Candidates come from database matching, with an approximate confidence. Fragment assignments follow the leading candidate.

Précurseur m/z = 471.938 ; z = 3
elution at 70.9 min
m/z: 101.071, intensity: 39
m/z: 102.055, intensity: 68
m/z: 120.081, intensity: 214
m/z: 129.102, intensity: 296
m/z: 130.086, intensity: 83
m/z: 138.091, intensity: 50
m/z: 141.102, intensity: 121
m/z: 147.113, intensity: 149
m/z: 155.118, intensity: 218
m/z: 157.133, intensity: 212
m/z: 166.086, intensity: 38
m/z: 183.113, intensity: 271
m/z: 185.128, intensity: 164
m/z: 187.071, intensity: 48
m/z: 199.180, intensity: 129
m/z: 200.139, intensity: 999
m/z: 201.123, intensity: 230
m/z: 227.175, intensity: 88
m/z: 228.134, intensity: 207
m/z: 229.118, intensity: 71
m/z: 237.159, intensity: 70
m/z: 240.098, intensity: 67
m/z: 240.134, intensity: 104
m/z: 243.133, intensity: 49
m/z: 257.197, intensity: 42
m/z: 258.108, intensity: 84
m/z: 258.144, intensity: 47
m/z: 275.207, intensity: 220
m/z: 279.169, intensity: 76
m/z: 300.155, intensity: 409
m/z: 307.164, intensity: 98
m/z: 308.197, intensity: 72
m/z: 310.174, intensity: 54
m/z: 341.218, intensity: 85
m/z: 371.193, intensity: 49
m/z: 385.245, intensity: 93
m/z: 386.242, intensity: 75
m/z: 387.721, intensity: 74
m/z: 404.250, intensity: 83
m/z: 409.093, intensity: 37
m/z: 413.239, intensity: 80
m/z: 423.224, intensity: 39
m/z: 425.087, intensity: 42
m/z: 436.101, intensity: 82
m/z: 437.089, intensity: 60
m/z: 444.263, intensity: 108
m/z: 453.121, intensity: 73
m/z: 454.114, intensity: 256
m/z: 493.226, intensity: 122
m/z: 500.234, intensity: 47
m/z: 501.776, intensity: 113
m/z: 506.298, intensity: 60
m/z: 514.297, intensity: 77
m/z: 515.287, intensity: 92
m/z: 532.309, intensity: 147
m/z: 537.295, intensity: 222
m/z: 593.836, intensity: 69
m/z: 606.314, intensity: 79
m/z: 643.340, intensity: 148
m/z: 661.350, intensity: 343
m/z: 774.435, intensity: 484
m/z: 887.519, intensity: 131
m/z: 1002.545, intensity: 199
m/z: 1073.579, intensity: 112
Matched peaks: 147.11 is y1 +K; 275.21 is y2 +K; 404.25 is y3 +E; 532.31 is y4 +Q; 661.35 is y5 +E; 774.44 is y6 +L; 387.72 is y6 2+; 887.52 is y7 +I; 444.26 is y7 2+; 1002.55 is y8 +D; 501.78 is y8 2+; 1073.58 is y9 +A; 537.30 is y9 2+; 593.84 is y10 2+ +L; 228.13 is b2 +NL; 341.22 is b3 +L; 129.10 is y1-H2O; 130.09 is y1-NH3; 257.20 is y2-H2O; 386.24 is y3-H2O; 514.30 is y4-H2O; 515.29 is y4-NH3; 258.14 is y4-NH3 2+; 643.34 is y5-H2O; 200.14 is a2; 157.13 is internal-LA-CO; 185.13 is internal-LA; 187.07 is internal-AD; 199.18 is internal-LL-CO; 201.12 is internal-DI-CO; 227.18 is internal-LL; 229.12 is internal-DI; 240.10 is internal-EQ-H2O; 243.13 is internal-LE; 258.11 is internal-EQ; 300.16 is internal-LAD; 371.19 is internal-LEQ; 413.24 is internal-LLAD; 500.23 is internal-LEQE; 101.07 is Imm-Q; 102.06 is Imm-E
Ranked matches:
#1 NLLADILEQEKK - 0.99
Formula: C62H108N16O21 | Theoretical neutral mass: 1412.7875 Da | Cleavages seen: 10 of 11 | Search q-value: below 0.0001 | Source protein: LD23562p (EG:8D8.4, Q8MR29) | Position in protein: 497-508 | Protein's organism: Drosophila melanogaster | Order taken from the database: N1-L2

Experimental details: The sample was taken from Drosophila melanogaster. The peptides come from proteins digested with trypsin. Precursors were fragmented using HCD; instrument: Q Exactive.